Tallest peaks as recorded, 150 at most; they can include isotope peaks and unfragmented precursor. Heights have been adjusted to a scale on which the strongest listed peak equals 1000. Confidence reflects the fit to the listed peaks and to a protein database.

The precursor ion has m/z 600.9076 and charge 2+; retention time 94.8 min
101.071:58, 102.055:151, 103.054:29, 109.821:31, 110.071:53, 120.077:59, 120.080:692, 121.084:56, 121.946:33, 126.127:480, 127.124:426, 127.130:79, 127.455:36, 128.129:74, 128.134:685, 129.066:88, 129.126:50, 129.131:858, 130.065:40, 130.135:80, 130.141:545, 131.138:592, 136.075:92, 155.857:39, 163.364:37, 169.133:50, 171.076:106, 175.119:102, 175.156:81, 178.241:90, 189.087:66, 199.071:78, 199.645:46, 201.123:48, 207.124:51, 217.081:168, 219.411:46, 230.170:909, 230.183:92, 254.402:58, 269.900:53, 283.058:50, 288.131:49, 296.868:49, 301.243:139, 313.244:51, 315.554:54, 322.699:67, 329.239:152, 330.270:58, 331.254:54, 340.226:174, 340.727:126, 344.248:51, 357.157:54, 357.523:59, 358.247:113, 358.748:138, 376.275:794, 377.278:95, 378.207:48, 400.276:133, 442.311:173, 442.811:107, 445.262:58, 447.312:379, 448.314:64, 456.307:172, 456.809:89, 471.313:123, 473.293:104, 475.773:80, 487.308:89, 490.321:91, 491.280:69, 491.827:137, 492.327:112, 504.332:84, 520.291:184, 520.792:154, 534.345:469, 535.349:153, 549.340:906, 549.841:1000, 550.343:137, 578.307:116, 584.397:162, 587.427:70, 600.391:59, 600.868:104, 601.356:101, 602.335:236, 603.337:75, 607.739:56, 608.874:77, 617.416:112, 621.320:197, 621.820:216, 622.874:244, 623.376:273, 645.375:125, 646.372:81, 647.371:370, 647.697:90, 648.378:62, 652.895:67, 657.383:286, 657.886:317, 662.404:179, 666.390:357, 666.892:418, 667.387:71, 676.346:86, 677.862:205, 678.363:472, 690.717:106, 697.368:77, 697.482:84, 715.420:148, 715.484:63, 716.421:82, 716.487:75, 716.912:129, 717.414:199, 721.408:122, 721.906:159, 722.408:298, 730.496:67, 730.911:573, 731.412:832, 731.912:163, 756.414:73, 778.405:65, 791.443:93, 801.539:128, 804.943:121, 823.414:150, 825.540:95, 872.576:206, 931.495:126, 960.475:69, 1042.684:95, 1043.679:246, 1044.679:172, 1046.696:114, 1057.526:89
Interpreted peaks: 376.275 (y1) | 504.332 (y2) | 617.416 (y3) | 730.496 (y4) | 801.539 (y5) | 872.576 (y6) | 329.239 (b1) | 400.276 (b2) | 471.313 (b3) | 584.397 (b4) | 697.482 (b5) | 825.540 (b6) | 487.308 (y2-NH3) | 301.243 (a1) | 101.071 (Imm-Q) | 230.170 (cleaved tag) | 126.127 (reporter) | 127.124 (reporter) | 127.130 (reporter) | 128.129 (reporter) | 128.134 (reporter) | 129.126 (reporter) | 129.131 (reporter) | 130.135 (reporter) | 130.141 (reporter) | 131.138 (reporter) | 377.278 (y1 isotope)
Peptide candidates:
1) [+229.1629]-VAALLQK[+229.1629], strong
Calculated mass: 1199.8007 Da
Mass error: -0.1 ppm
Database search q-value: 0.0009
From protein: Bleomycin hydrolase (BLMH, A0ABI8A9U7)
Protein positions: 11-17
Organism: Felis catus
Neutral mass: 1199.801 Da
Order taken from the database: none

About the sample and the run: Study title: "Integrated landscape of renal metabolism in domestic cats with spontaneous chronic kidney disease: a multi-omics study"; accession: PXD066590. The sample was prepared from Felis catus. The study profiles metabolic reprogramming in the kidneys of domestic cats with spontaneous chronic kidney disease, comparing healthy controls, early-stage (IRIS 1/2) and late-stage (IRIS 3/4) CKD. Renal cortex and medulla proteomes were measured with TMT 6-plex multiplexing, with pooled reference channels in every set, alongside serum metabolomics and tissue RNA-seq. Sample conditions: material: kidney medulla. The proteins had been digested by trypsin. The measurements were made on Orbitrap Fusion Lumos.